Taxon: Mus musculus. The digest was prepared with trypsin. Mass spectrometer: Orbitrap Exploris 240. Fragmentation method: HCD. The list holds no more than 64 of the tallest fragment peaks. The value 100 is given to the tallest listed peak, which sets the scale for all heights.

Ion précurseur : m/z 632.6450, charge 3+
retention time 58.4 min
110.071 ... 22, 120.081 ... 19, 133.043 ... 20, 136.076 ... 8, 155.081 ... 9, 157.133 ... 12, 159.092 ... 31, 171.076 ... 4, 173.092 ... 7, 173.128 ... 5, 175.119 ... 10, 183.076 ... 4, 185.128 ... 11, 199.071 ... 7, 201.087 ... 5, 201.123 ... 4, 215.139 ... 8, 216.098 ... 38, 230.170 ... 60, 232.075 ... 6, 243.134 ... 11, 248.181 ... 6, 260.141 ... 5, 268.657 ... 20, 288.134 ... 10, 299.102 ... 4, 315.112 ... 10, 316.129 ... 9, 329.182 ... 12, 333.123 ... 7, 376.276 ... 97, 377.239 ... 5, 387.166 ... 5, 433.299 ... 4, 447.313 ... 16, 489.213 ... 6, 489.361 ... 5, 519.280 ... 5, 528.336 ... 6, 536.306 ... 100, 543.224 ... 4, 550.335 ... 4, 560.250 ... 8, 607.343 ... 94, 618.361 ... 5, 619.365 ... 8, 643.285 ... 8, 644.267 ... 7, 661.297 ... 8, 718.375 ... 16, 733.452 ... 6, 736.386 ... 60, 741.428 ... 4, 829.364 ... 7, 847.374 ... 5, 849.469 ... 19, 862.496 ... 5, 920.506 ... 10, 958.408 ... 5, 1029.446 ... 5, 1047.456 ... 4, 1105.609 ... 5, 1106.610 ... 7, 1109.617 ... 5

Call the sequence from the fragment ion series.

From precursor m/z 632.6450 and charge 3+, the neutral mass comes to 1894.913 Da.

Reading from the C-terminal end, the y series starts at water plus a proton (19.018):
y1 376.276: +357.258 = K(+229.16)
y2 536.306: +160.030 = C(+57.02)
y3 607.343: +71.037 = A
y4 736.386: +129.043 = E
y5 849.469: +113.083 = L/I
y6 920.506: +71.037 = A
Intact peptide (MH+) less the final y ion: 975.41 = an unassigned stretch

b series, reading in from the N-terminus, initial value a proton (1.007):
b2 216.098: +215.091 = a mass that would fit N + T, or Q + S
b3 329.182: +113.084 = L/I
b4 489.213: +160.031 = C(+57.02)
b5 560.250: +71.037 = A
b6 661.297: +101.047 = T
b7 847.374: +186.077 = W
b9 1047.456: +200.082 = a mass that would fit A + E

Joining the ladders at b 847.374 and y 920.506: 129.05 = E

Reading, N- to C-terminus: (215.091 Da)LC(+57.02)ATWEALEAC(+57.02)K(+229.16) (unresolved stretches are given as masses). Each L may be isoleucine.

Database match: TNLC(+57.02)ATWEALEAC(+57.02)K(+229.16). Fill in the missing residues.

215.091 Da is TN, whose residues add up to 215.091.
Its calculated mass is 1894.912 Da, and the precursor gives 1894.913.

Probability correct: 0.99
Peak labels:
- 133.043: Imm-C(cam)
- 155.081: int(AT-H2O)
- 157.133: int(AL-CO)
- 159.092: Imm-W
- 173.092: int(AT)
- 183.076: int(EA-H2O)
- 185.128: int(AL)
- 199.071: b(2)-NH3+
- 201.087: int(EA)
- 215.139: int(LE-CO)
- 216.098: b(2)+
- 230.170: whole tag
- 232.075: int(C(+57.02)A)
- 243.134: int(LE)
- 260.141: y(2)-NH3++
- 268.657: y(2)++
- 288.134: int(TW)
- 315.112: int(C(+57.02)AT-H2O)
- 316.129: int(WE)
- 329.182: b(3)+
- 333.123: int(C(+57.02)AT)
- 376.276: y(1)+
- 387.166: int(WEA)
- 489.213: b(4)+
- 519.280: y(2)-NH3+
- 536.306: y(2)+
- 543.224: b(5)-NH3+
- 560.250: b(5)+
- 607.343: y(3)+
- 643.285: b(6)-H2O+
- 644.267: b(6)-NH3+
- 661.297: b(6)+
- 718.375: y(4)-H2O+
- 736.386: y(4)+
- 829.364: b(7)-H2O+
- 847.374: b(7)+
- 849.469: y(5)+
- 920.506: y(6)+
- 958.408: b(8)-H2O+
- 1029.446: b(9)-H2O+
- 1047.456: b(9)+